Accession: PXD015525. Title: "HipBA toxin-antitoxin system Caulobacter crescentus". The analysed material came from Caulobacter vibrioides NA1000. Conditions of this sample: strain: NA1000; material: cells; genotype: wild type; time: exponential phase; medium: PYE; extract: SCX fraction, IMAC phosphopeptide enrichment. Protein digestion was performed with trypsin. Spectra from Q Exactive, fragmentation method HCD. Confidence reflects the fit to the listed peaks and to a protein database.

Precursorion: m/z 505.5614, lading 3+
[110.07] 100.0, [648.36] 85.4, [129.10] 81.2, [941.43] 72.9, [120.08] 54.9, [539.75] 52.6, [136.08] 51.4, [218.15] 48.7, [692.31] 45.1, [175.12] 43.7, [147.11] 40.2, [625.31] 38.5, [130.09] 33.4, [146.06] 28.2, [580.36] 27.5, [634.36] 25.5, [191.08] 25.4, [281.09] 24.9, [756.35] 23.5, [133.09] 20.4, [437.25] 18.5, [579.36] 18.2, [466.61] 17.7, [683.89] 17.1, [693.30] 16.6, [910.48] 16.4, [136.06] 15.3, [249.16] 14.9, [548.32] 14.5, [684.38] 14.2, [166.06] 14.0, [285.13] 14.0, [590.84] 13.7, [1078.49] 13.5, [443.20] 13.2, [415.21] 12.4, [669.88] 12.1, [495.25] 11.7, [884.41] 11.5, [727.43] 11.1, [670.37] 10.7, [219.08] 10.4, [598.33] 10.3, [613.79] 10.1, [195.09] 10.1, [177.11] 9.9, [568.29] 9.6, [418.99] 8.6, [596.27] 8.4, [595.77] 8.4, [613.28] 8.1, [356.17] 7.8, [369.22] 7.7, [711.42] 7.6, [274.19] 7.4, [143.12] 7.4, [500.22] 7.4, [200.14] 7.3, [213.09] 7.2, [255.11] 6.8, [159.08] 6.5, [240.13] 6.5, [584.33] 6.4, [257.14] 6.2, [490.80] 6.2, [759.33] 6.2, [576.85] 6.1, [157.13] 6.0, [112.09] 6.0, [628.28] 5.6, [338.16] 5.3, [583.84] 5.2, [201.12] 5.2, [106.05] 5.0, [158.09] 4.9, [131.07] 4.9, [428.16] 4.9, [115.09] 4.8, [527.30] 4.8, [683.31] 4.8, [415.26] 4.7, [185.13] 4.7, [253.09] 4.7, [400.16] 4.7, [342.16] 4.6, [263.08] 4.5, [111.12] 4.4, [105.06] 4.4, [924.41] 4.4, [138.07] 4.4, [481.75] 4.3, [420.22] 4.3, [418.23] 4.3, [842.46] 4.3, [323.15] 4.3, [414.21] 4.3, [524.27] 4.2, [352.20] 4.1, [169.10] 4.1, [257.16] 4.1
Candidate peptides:
1. MSAFHGQMGMYVR [0.99]
Elemental formula: C65H99N19O17S3 | Precursor error: -0.3 ppm | Intensity explained: 41% | Bond coverage: 12 of 12 | Order taken from the database: none
Assigned peaks: 110.07 imm H | 112.09 imm R-NH3 | 120.08 imm F | 136.08 imm Y | 158.09 y1-NH3 | 175.12 y1 | 191.08 a2 | 219.08 b2 | 257.16 y2-NH3 | 274.19 y2 | 323.15 int(HGQ) | 356.17 int(AFH) | 420.22 y3-NH3 | 437.25 y3 | 443.20 int(SAFH) | 539.75 y9^2+ | 568.29 y4 | 613.28 y10^2+ | 613.79 y10^2+ iso1 | 625.31 y5 | 683.31 y12-H2O^2+ | 692.31 y12^2+ | 756.35 y6 | 759.33 b7 | 884.41 y7 | 924.41 y8-NH3 | 941.43 y8 | 1078.49 y9
Probable co-eluting peptide: DRAALAIIRDAEAK, 3+, precursor 504.95. Ions: 147.11 y1 | 218.15 y2 | 414.21 b4 | 418.23 y4 | 598.33 b6 | 711.42 b7